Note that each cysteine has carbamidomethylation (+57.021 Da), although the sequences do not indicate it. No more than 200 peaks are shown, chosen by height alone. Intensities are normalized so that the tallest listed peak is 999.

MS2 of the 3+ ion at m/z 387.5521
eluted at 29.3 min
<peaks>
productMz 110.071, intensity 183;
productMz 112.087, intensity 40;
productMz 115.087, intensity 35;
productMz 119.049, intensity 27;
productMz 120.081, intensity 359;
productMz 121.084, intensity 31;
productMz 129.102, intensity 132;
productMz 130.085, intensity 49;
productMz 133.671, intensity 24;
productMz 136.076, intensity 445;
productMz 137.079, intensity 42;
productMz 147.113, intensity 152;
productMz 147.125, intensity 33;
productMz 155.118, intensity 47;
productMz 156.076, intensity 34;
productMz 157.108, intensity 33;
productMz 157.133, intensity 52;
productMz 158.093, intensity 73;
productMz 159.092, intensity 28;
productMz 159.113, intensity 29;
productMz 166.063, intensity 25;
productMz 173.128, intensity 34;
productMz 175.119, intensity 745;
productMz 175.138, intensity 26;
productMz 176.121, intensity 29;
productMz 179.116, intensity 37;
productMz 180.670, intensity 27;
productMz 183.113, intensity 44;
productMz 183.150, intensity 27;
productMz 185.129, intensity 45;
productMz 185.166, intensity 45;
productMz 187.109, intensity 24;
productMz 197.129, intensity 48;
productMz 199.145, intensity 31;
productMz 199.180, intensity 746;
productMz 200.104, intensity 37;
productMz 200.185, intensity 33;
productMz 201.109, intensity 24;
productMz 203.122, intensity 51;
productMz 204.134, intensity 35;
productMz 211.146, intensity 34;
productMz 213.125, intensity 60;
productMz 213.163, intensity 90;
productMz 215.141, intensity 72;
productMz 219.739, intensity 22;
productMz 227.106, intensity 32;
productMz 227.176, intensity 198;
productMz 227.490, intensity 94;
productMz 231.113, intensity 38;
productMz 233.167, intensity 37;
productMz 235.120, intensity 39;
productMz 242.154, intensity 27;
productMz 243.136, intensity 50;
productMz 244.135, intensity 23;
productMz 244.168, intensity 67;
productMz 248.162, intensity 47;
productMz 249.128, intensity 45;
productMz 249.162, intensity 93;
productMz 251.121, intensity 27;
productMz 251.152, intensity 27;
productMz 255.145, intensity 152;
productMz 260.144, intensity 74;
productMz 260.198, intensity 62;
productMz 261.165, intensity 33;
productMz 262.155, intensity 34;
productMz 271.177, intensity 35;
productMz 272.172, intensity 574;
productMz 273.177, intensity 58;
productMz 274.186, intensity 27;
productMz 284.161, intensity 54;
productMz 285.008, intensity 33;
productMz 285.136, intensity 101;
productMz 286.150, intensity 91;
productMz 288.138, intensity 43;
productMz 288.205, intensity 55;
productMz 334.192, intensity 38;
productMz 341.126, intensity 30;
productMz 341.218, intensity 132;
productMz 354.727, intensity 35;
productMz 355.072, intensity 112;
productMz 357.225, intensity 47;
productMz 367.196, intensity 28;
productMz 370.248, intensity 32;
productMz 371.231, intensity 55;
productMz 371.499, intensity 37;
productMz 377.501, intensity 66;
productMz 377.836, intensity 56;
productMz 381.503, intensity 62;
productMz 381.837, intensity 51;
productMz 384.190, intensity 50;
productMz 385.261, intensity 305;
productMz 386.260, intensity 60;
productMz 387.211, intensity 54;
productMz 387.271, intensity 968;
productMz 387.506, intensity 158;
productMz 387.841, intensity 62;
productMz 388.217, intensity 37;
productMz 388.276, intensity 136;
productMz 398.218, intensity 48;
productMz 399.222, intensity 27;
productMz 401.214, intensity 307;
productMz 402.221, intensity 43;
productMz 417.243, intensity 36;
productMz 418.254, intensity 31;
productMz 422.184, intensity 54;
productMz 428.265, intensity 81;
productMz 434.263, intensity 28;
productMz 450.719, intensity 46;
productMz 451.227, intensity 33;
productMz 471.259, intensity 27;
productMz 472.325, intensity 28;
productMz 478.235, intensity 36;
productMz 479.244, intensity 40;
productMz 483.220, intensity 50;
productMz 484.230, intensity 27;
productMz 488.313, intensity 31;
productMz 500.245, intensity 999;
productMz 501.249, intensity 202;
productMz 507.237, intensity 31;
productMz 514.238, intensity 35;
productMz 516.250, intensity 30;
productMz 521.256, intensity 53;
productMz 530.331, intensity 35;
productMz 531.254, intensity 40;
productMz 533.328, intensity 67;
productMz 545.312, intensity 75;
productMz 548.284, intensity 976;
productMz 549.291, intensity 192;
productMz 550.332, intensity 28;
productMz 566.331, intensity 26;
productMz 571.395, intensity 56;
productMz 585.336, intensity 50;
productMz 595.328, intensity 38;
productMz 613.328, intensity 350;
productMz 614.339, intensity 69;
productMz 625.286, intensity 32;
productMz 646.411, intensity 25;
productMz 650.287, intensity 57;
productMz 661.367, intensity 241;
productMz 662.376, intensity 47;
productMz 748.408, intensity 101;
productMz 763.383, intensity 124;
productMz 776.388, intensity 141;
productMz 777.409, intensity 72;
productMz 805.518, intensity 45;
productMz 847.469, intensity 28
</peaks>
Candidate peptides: {"REVDLYLPR": "confident, 99%"}
Share of listed intensity explained: 31%
Backbone bonds with an ion: 6 of 8
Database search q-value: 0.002
Precursor neutral mass: 1159.634 Da
Explained peaks: 112.087 = immonium R-NH3, 136.076 = immonium Y, 137.079 = immonium Y M+1, 157.108 = y1-H2O+, 158.093 = y1-NH3+, 175.119 = y1+, 176.121 = y1+ M+1, 255.145 = y2-NH3+, 272.172 = y2+, 273.177 = y2+ M+1, 286.150 = b2+, 357.225 = a3+, 385.261 = y3+, 386.260 = y3+ M+1, 483.220 = b4-NH3+, 500.245 = b4+, 501.249 = b4+ M+1, 585.336 = a5+, 613.328 = b5+, 776.388 = b6+

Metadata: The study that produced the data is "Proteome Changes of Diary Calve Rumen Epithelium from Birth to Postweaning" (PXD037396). The sample comes from Bos taurus. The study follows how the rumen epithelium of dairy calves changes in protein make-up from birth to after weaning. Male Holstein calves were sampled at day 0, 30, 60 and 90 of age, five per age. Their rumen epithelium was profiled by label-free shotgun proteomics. Experimental condition: strain: Holstein; material: rumen epithelium. Protease used: trypsin. Data were collected with HCD fragmentation on Q Exactive HF.